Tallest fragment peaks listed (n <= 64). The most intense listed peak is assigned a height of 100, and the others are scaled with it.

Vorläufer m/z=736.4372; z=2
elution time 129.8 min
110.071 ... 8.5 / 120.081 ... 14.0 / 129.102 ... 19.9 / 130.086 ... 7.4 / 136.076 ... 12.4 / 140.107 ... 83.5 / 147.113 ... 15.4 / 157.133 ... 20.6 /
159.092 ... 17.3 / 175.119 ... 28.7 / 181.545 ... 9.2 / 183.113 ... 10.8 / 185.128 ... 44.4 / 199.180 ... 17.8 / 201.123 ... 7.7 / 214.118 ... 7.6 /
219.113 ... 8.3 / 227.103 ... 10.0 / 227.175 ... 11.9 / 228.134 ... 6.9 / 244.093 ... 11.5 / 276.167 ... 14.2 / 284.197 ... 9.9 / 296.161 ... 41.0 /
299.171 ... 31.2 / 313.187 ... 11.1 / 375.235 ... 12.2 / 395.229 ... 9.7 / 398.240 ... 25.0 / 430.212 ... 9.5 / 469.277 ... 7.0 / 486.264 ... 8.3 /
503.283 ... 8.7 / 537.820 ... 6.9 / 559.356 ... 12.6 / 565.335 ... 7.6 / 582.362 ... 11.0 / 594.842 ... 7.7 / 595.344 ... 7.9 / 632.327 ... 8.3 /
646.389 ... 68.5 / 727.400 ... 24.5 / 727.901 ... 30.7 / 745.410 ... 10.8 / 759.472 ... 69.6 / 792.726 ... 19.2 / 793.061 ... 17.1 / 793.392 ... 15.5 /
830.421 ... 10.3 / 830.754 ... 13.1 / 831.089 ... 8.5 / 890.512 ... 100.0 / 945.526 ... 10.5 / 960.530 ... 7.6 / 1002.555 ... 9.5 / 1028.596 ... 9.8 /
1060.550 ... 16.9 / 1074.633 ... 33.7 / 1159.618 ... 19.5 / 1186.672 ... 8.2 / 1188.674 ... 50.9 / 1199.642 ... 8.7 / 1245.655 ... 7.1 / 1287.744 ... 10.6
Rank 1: LAVNK[Propionyl]MISK[Propionyl]VTR
Confidence: highly likely
Modifications: propionylation on K5 and propionylation on K9
Chemical formula: C65H118N18O18S
Theoretical neutral mass: 1470.8592 Da
Error: +0.4 ppm
Bonds covered: 10 of 11
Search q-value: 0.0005
Protein match: Coatomer subunit gamma-1 (COPG1, Q9Y678)
Position in protein: 209-220
Neutral mass: 1470.860 Da
Order not shown by the fragments: L1-A2
Identified fragments: {"a2": 157.133, "y1": 175.119, "internal IS-H2O": 183.113, "b2": 185.128, "internal IS": 201.123, "internal VN": 214.118, "y2": 276.167, "b3": 284.197, "internal NK[Propionyl]": 299.171, "y3": 375.235, "b4": 398.240, "internal NK[Propionyl]M": 430.212, "internal AVNK[Propionyl]": 469.277, "y8++": 537.820, "y4": 559.356, "b5-NH3": 565.335, "b5": 582.362, "y9++": 594.842, "y9++ M+1": 595.344, "y5": 646.389, "y6": 759.472, "y7": 890.512, "y8": 1074.633, "y9": 1188.674, "y10": 1287.744}

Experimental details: The study covers Escherichia coli and Homo sapiens. Sample conditions: strain: A549; material: cells; treatment: 4% formaldehyde fixation; dose: 1 mM labeling reagent; time: 30 min labeling; medium: Ham's F-12K with 10% FBS. Peptides were produced with trypsin as the protease. How were the spectra acquired? On Orbitrap Eclipse, using HCD.